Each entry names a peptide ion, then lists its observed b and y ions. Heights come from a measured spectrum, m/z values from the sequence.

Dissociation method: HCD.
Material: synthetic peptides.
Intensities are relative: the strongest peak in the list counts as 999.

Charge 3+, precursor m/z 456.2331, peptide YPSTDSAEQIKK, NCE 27
147.113=100 [y1]
258.679=10 [y4++]
261.123=70 [b2]
275.208=70 [y2]
323.200=20 [y5++]
358.719=20 [y6++]
388.292=50 [y3]
459.748=60 [y8++]
510.272=100 [y9++]
516.350=90 [y4]
553.788=529 [y10++]
564.230=50 [b5]
602.314=999 [y11++]
645.393=100 [y5]
651.262=40 [b6]
716.430=50 [y6]
722.299=30 [b7]
803.462=70 [y7]
851.342=10 [b8]
918.489=80 [y8]
1019.537=60 [y9]
1106.569=50 [y10]

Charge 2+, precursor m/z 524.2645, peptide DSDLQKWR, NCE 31
175.119=330 [y1]
203.066=200 [b2]
309.180=30 [y4++]
318.093=759 [b3]
344.169=30 [b6++]
361.198=539 [y2]
365.722=420 [y5++]
423.235=430 [y6++]
431.177=200 [b4]
466.751=989 [y7++]
489.293=719 [y3]
559.236=80 [b5]
617.352=999 [y4]
730.436=460 [y5]
845.463=480 [y6]
873.410=70 [b7]
932.495=20 [y7]

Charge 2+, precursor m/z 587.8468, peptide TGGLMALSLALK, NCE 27
147.113=80 [y1]
159.076=150 [b2]
216.098=500 [b3]
260.197=50 [y2]
329.182=300 [b4]
331.234=60 [y3]
423.760=40 [y8++]
444.318=40 [y4]
460.222=90 [b5]
480.302=20 [y9++]
531.260=60 [b6]
531.350=190 [y5]
644.434=330 [y6]
715.471=749 [y7]
731.376=20 [b8]
846.512=999 [y8]
915.497=20 [b10]
959.596=90 [y9]
1016.617=190 [y10]
1073.639=70 [y11]

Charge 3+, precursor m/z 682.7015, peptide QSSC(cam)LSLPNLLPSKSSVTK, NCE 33
147.113=40 [y1]
216.098=60 [b2]
248.160=60 [y2]
303.130=70 [b3]
417.240=160 [y8++]
434.261=30 [y4]
473.782=20 [y9++]
521.293=60 [y5]
587.346=30 [y11++]
635.872=410 [y12++]
649.388=30 [y6]
692.414=60 [y13++]
735.930=70 [y14++]
736.420=100 [y7]
776.361=30 [b7]
792.472=50 [y15++]
833.473=999 [y8]
946.557=140 [y9]
987.456=40 [b9]
1059.641=50 [y10]
1173.684=30 [y11]
1270.737=150 [y12]

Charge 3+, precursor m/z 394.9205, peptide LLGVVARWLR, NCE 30
175.119=100 [y1]
227.175=30 [b2]
400.748=30 [y6++]
450.282=30 [y7++]
474.282=30 [y3]
478.793=999 [y8++]
535.335=480 [y9++]
800.489=20 [y6]
895.551=10 [b8]

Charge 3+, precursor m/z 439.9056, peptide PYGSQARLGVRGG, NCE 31
261.123=20 [b2]
445.252=20 [y5]
500.786=40 [y10++]
529.297=699 [y11++]
558.336=20 [y6]
610.828=999 [y12++]

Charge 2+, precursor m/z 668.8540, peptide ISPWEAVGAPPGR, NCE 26
201.123=30 [b2]
329.193=20 [y3]
426.246=460 [y4]
497.283=100 [y5]
520.270=20 [y10++]
554.305=509 [y6]
568.796=999 [y11++]
612.312=110 [y12++]
613.298=40 [b5]
653.373=190 [y7]
684.335=60 [b6]
724.410=210 [y8]
783.404=60 [b7]
840.425=20 [b8]
853.453=170 [y9]
911.462=80 [b9]
1039.532=50 [y10]
1136.585=80 [y11]
1223.617=10 [y12]

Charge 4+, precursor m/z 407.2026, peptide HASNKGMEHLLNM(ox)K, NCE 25
147.113=279 [y1]
209.103=256 [b2]
269.640=23 [b5++]
294.148=70 [y2]
296.135=70 [b3]
298.151=46 [b6++]
317.683=116 [y5++]
331.484=209 [b9+++]
369.178=46 [b10+++]
406.211=70 [y10+++]
408.191=279 [y3]
410.178=116 [b4]
428.193=116 [b8++]
444.225=23 [y11+++]
444.887=70 [b12+++]
450.734=46 [y7++]
473.236=46 [y12+++]
493.899=23 [b13+++]
496.722=999 [b9++]
496.915=139 [y13+++]
516.254=116 [y8++]
521.275=465 [y4]
538.273=46 [b5]
544.765=651 [y9++]
553.264=163 [b10++]
608.812=23 [y10++]
609.806=70 [b11++]
634.359=116 [y5]
666.828=46 [b12++]
855.378=46 [b8]